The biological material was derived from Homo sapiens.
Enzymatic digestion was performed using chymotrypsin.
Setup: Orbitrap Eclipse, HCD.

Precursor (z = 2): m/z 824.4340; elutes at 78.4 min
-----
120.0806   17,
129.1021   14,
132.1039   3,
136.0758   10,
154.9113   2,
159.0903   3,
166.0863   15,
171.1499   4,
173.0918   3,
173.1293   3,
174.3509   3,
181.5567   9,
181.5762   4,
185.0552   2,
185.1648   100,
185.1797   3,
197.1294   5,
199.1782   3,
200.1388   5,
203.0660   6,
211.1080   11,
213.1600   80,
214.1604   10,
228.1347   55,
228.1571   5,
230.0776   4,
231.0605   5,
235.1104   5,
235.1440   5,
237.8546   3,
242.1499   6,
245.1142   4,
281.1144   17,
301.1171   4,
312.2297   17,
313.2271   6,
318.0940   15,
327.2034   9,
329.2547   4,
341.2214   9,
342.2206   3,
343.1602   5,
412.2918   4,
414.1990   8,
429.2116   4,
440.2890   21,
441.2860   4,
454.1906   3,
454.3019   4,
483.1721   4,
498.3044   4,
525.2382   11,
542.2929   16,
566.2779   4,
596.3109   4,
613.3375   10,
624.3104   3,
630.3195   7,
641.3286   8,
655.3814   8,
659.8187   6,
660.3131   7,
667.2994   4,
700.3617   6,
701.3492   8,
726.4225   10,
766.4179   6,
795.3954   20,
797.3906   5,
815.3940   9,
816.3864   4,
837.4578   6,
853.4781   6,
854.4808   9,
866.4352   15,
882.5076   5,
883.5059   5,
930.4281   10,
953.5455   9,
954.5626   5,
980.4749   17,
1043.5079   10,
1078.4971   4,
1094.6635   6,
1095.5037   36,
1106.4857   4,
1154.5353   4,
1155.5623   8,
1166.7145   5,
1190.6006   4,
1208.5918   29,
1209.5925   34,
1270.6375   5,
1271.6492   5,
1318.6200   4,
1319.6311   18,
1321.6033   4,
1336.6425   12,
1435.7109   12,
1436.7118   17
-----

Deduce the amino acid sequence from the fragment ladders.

In neutral form, the 2+ precursor at m/z 824.4340 has a mass of 1646.853 Da.

y ladder as read from the C-terminus, with water plus a proton (19.018) as the base:
y1 166.0863: +147.0685 = F
y2 281.1144: +115.0281 = D
y4 483.1721: +202.0577 = possibly A + M, or C + V, or D + S (order not shown)
y6 667.2994: +184.1273 = possibly A + L/I (order not shown)
y7 795.3954: +128.0960 = K
y8 866.4352: +71.0398 = A
y9 980.4749: +114.0397 = N
y10 1095.5037: +115.0288 = D
y11 1208.5918: +113.0881 = L/I
y12 1336.6425: +128.0507 = Q
y13 1435.7109: +99.0684 = V
Remaining mass between the last y ion and MH+: 212.15 = possibly L/I + V (order not shown)

b ions read from the N-terminal end; the starting point is a proton (1.007):
b2 213.1600: +212.1527 = possibly L/I + V (order not shown)
b3 312.2297: +99.0697 = V
b4 440.2890: +128.0593 = Q
b? 853.4781: +413.1891 = unidentified residues
b? 1094.6635: +241.1854 = possibly K + L/I (order not shown)

Across the two ladders, b 1094.6635 to the complement of y 667.2994: 113.09 = L/I
Across the two ladders, b 1094.6635 to the complement of y 483.1721: 71.03 = A

These singly charged ions give only part of the sequence: [gap 212.1527]VQLDNAKLA[gap 202.0577]DF. I and L are not distinguished.

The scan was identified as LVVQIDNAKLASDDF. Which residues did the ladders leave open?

- LV: calculated 212.152, observed 212.1527
- SD: calculated 202.059, observed 202.0577
The whole peptide comes to 1646.852 Da, against 1646.853 measured.

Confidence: very high
Annotated peaks:
  166.09 y1
  281.11 y2
  483.17 y4
  667.30 y6
  795.40 y7
  866.44 y8
  980.47 y9
  1095.50 y10
  1208.59 y11
  1336.64 y12
  1435.71 y13
  213.16 b2
  312.23 b3
  440.29 b4
  853.48 b8
  1094.66 b10
  1318.62 y12-H2O
  1319.63 y12-NH3
  659.82 y12-H2O++
  660.31 y12-NH3++
  185.16 a2
  412.29 a4
  185.06 internal-SD-H2O
  200.14 internal-AK
  203.07 internal-SD
  228.13 internal-VQ
  230.08 internal-DN
  231.06 internal-DD
  242.15 internal-QI
  301.12 internal-DNA
  313.23 internal-AKL
  318.09 internal-SDD
  327.20 internal-VVQ
  341.22 internal-VQI
  343.16 internal-IDN
  414.20 internal-IDNA
  429.21 internal-DNAK
  120.08 immonium F
  1209.59 y11 M+1
  1436.71 y13 M+1